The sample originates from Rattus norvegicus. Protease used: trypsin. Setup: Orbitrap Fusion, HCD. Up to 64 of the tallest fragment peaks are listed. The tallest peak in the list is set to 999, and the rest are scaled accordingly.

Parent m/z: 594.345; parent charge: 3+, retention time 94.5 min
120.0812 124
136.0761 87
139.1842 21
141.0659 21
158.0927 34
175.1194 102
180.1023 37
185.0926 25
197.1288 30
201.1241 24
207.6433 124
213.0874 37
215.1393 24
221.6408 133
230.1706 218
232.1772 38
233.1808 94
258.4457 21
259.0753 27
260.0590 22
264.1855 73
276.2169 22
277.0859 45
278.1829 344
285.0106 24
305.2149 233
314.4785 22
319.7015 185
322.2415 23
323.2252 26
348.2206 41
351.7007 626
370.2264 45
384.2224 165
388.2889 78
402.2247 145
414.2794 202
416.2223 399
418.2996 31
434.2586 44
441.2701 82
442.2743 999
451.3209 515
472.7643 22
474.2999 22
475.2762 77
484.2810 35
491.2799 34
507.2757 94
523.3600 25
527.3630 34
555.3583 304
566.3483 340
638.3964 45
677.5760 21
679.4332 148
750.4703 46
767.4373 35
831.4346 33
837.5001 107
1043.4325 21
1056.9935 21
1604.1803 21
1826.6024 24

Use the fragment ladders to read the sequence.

Precursor m/z 594.345 at 3+ works out to 1780.013 Da neutral mass.

y series read C-terminus first; origin at water plus a proton (19.018):
y1 451.3209: +432.3031 = K(+304.21)
y2 566.3483: +115.0274 = D
y3 679.4332: +113.0849 = L/I
y4 750.4703: +71.0371 = A
y5 837.5001: +87.0298 = S
Subtracting the last y ion from MH+: 943.52 = an unassigned stretch

b series (read from the N-terminus; start 1.007, a proton):
b1 442.2743: +441.2670 = H with the terminal +304.21
b2 555.3583: +113.0840 = L/I
b4 831.4346: +276.0763 = a gap consistent with E + M(+15.99)

The complement of y 837.5001 lies 113.09 from b 831.4346: L/I

These singly charged ions give only part of the sequence: [TMTpro]-HL[276.0763 Da]LSALDK[TMTpro]. Leu and Ile weigh the same, so both are written L.

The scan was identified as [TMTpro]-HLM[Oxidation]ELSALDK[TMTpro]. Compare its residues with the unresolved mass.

Gap 276.0763 -> M[Oxidation]E (276.078)
The whole peptide comes to 1780.005 Da, against 1780.013 measured.

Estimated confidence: 99%
Peaks accounted for: {"b1": 442.27, "b3²⁺": 351.70, "y1": 451.32, "b4²⁺": 416.22, "b2²⁺": 278.18, "y2": 566.35, "b2": 555.36, "intact tag": 305.21, "a1": 414.28, "y3": 679.43, "b1²⁺": 221.64, "y5": 837.50, "b6-H2O²⁺": 507.28, "y4": 750.47, "b3-CH4SO": 638.40, "internal M[Oxidation]E": 277.09, "b4-CH4SO": 767.44, "a2": 527.36, "b4": 831.43, "internal M[Oxidation]E-H2O": 259.08, "internal LS": 201.12, "b5²⁺": 472.76}